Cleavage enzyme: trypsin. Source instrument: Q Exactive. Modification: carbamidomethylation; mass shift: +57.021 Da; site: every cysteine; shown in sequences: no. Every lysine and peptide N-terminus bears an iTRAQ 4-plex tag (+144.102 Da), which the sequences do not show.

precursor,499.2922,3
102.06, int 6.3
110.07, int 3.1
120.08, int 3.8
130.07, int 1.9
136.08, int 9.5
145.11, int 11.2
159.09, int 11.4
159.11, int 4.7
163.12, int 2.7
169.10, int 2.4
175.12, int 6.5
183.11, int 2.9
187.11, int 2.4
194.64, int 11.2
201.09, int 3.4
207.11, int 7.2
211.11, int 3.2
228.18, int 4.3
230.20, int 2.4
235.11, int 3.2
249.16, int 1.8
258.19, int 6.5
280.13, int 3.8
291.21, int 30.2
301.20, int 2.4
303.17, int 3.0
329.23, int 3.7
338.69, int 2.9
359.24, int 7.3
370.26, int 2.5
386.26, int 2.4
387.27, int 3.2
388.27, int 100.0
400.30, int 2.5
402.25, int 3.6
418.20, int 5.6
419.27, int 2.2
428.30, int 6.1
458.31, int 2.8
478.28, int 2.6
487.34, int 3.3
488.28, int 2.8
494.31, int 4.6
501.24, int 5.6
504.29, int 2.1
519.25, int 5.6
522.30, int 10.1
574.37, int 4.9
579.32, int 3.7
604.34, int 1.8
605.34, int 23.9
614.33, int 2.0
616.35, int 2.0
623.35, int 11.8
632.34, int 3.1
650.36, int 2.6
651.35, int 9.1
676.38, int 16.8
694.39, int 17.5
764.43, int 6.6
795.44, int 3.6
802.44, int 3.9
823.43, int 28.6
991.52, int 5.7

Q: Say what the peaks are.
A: 291.21 -> y1 +K; 388.27 -> y2 +P; 194.64 -> y2++; 487.34 -> y3 +V; 574.37 -> y4 +S; 258.19 -> b1 +L; 359.24 -> b2 +T; 522.30 -> b3 +Y; 623.35 -> b4 +T; 694.39 -> b5 +A; 823.43 -> b6 +E; 370.26 -> y2-H2O; 504.29 -> b3-H2O; 605.34 -> b4-H2O; 676.38 -> b5-H2O; 991.52 -> b8-H2O; 230.20 -> a1; 494.31 -> a3; 795.44 -> a6; 159.11 -> internal VS-CO; 169.10 -> internal VS-H2O; 187.11 -> internal VS; 201.09 -> internal AE; 102.06 -> imm E; 136.08 -> imm Y; 145.11 -> tag ion

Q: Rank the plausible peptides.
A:
1. LTYTAEVSVPK (almost certain, 99%)